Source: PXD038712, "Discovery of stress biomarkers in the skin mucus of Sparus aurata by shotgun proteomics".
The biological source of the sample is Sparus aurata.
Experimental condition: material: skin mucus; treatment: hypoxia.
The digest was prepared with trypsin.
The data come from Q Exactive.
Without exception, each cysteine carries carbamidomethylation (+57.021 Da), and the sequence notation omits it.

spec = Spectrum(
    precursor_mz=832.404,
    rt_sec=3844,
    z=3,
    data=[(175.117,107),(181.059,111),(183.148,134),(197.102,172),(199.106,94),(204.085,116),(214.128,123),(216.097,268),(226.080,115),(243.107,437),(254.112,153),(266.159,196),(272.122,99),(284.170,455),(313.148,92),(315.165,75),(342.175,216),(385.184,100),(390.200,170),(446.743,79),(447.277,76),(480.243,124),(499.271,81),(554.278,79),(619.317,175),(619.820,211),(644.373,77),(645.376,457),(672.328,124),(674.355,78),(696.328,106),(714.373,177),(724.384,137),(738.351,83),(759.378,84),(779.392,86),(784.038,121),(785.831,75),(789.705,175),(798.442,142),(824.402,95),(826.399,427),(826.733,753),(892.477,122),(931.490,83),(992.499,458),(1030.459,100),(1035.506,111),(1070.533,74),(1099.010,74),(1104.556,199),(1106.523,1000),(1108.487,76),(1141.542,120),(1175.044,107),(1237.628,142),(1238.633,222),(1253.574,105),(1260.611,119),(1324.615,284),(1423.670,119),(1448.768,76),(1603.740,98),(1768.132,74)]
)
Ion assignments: 197.102: b2-NH3; 214.128: b2; 266.159: y2-H2O; 284.170: y2; 390.200: b7(2+); 446.743: b8(2+); 672.328: b12-H2O(2+); 696.328: y11(2+); 759.378: b13(2+); 779.392: b7; 826.399: precursor-H2O(3+); 826.733: precursor-NH3(3+); 892.477: b8; 1104.556: b10; 1106.523: b19(2+); 1141.542: y19(2+); 1175.044: b20(2+); 1603.740: y13
Interpretation: GRPVTMHIPDEQRESYSIDHK - probable, 90%
Modified residues: none; Backbone bonds with an ion: 7 of 20; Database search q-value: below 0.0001; Protein's organism: Sparus aurata